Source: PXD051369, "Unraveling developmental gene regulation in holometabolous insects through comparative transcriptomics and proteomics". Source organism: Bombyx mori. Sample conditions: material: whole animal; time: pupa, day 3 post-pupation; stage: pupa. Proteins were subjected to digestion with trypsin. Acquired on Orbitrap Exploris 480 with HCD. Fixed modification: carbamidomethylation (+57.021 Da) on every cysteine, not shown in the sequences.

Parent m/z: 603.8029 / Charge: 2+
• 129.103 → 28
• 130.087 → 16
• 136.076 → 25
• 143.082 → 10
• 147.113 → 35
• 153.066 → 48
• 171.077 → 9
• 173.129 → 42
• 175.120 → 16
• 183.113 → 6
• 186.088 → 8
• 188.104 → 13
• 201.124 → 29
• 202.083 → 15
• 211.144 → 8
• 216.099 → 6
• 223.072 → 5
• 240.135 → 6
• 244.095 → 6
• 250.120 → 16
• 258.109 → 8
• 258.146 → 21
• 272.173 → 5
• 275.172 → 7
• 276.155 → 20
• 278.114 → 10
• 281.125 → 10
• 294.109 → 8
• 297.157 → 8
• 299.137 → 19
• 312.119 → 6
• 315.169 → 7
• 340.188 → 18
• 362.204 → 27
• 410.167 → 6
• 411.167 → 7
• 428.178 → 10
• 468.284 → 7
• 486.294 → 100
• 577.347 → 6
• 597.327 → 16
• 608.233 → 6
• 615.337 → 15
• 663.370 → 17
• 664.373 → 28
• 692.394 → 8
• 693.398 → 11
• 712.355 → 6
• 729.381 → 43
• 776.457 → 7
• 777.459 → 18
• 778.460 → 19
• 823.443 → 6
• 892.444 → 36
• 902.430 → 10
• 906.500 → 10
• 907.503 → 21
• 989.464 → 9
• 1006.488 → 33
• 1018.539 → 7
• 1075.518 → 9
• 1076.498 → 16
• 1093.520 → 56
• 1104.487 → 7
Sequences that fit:
1. ISNYNEPLEK [near certain, 99%]
Chemical formula: C53H83N13O19
Matched intensity: 62%
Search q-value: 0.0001
Observed mass: 1205.591 Da
Residues whose order the peaks leave open: P7-L8
What each peak is: y1-H2O = 129.10; y1-NH3 = 130.09; immonium Y = 136.08; y1 = 147.11; a2 = 173.13; b2-H2O = 183.11; b2 = 201.12; internal SN = 202.08; internal PL = 211.14; internal NE-CO = 216.10; internal NE = 244.10; internal NY-CO = 250.12; y2-H2O = 258.15; y2 = 276.16; internal NY = 278.11; b3-H2O = 297.16; b3 = 315.17; internal EPL = 340.19; y4-H2O = 468.28; y4 = 486.29; y5-H2O = 597.33; y5 = 615.34; y6-NH3 = 712.36; y6 = 729.38; y7 = 892.44; y8-NH3 = 989.46; y8 = 1006.49; y9-H2O = 1075.52; y9-NH3 = 1076.50; y9 = 1093.52